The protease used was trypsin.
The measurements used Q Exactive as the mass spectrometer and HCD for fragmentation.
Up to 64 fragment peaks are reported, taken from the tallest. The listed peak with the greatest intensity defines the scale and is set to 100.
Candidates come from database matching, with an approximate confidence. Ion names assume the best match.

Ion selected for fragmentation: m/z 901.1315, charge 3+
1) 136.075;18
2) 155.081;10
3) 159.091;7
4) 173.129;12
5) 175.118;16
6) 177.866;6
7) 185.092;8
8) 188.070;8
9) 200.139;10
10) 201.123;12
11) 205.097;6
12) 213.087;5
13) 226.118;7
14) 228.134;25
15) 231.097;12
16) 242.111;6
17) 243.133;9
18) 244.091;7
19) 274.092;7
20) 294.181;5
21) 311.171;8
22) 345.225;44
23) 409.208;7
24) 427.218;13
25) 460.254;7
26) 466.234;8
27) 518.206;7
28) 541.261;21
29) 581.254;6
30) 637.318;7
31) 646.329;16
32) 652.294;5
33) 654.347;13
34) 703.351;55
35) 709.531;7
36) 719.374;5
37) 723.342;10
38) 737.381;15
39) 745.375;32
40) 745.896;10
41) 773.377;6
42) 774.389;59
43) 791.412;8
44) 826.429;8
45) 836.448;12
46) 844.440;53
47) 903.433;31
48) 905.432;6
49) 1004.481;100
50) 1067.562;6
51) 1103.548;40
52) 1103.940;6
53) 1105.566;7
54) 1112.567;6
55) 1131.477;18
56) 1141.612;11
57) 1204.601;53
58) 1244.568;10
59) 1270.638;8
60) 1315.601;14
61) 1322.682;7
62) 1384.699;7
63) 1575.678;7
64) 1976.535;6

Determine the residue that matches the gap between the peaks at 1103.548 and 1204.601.
gap=101.053; residue=threonine (T); residue mass=101.048

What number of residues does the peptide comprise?
Residues: 25.

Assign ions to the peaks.
175.118: y1 +R, 345.225: y3 +GL, 460.254: y4 +D, 646.329: y5 +W, 703.351: y6 +G, 774.389: y7 +A, 903.433: y8 +E, 1004.481: y9 +T, 1103.548: y10 +V, 1204.601: y11 +T, 745.375: b7, 844.440: b8 +V, 1141.612: b11 +PSL, 1270.638: b12 +E, 1384.699: b13 +N, 826.429: b8-H2O, 791.412: b15-NH3++, 1112.567: b21-H2O++, 173.129: SL-CO internal, 185.092: PS internal, 200.139: KA internal, 201.123: SL internal, 213.087: TE-H2O internal, 228.134: NL internal, 231.097: TE internal, 243.133: LE internal, 244.091: EN internal, 427.218: PSLE internal, 541.261: PSLEN internal, 654.347: PSLENL internal, 159.091: W immonium

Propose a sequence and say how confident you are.
VKASTEEVPSLENLTVTEAGWDGLR (confident)

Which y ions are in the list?
y1, y3, y4, y5, y6, y7, y8, y9, y10 and y11.